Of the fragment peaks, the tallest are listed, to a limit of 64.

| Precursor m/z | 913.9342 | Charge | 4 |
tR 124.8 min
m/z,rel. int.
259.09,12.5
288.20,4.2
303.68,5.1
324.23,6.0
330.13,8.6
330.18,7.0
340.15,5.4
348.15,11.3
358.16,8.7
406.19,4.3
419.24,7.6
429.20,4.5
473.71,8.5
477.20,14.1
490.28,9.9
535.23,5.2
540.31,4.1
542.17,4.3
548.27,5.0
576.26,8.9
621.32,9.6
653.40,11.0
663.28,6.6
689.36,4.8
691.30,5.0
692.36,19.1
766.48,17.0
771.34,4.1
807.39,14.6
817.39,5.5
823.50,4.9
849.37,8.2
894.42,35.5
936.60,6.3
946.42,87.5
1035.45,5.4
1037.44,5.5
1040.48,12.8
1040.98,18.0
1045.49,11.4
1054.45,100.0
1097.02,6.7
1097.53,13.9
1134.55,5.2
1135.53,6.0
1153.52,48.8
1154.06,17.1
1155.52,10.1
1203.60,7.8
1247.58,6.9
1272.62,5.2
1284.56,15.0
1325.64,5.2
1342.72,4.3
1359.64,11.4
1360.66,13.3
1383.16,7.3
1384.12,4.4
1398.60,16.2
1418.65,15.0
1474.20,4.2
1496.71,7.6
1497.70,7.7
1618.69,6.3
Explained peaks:
* 406.19 = y3
* 535.23 = y4
* 663.28 = y5
* 849.37 = y6
* 946.42 = y7
* 473.71 = y7^2
* 1045.49 = y8
* 1272.62 = y10
* 1359.64 = y11
* 1496.71 = y12
* 817.39 = y13^2
* 1040.48 = y17^2
* 1097.02 = y18^2
* 348.15 = b3
* 477.20 = b4
* 576.26 = b5
* 689.36 = b6
* 1247.58 = b22^2
* 548.27 = a5
* 330.13 = AEE internal
* 340.15 = EEV-18 internal
* 358.16 = EEV internal
* 429.20 = AEEV internal
* 1040.98 = y17^2 isotope
* 1097.53 = y18^2 isotope
* 1497.70 = y12 isotope
Putative peptide: FAEEVLQADDEVLISVMEHHSNIVPWQEAC(cam)R selected as M+1 (prob. 0.40); or none of these (prob. 0.60)
Neutral mass: 3651.708 Da (M+1 peak)

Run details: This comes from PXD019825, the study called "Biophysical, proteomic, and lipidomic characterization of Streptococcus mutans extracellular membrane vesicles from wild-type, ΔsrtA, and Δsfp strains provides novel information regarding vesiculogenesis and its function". Sample: Streptococcus mutans serotype C. The proteins had been digested by trypsin. MS instrument: Q Exactive HF.